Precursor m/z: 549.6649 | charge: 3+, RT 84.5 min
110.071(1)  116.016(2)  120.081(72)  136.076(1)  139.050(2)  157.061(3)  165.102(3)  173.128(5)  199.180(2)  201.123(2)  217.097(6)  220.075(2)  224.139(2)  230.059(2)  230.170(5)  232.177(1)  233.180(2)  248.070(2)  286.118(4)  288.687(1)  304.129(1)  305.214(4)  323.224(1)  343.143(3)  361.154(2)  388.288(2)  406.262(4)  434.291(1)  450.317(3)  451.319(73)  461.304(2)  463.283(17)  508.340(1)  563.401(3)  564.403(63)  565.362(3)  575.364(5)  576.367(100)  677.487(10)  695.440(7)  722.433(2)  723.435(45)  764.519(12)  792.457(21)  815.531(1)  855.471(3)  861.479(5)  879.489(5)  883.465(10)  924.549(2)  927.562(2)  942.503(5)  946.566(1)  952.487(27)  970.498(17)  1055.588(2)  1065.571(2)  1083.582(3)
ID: [TMTpro]-TGLFC[Carbamidomethyl]SLIK[TMTpro] (99%)
Molecular formula: C63[13C]14H129N13[15N]4O19S | Error: +0.4 ppm | Bonds covered: 8 of 8 | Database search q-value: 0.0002 | Measured neutral mass: 1645.973 Da
Peaks accounted for: 120.081: immonium F, 173.128: internal SL-CO, 201.123: internal SL, 220.075: internal C[Carbamidomethyl]S-CO, 230.059: internal C[Carbamidomethyl]S-H2O, 248.070: internal C[Carbamidomethyl]S, 305.214: cleaved tag, 343.143: internal C[Carbamidomethyl]SL-H2O, 361.154: internal C[Carbamidomethyl]SL, 406.262: b_1, 434.291: y_1-NH3, 451.319: y_1, 463.283: b_2, 564.403: y_2, 576.367: b_3, 677.487: y_3, 695.440: a_4, 723.435: b_4, 764.519: y_4, 855.471: a_5, 883.465: b_5, 924.549: y_5, 942.503: a_6, 952.487: b_6-H2O, 970.498: b_6, 1055.588: a_7, 1065.571: b_7-H2O, 1083.582: b_7

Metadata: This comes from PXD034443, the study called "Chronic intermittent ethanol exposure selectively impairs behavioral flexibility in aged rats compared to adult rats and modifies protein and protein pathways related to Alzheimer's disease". Source species: Rattus norvegicus. Proteolysis: trypsin. Instrument | Q Exactive HF.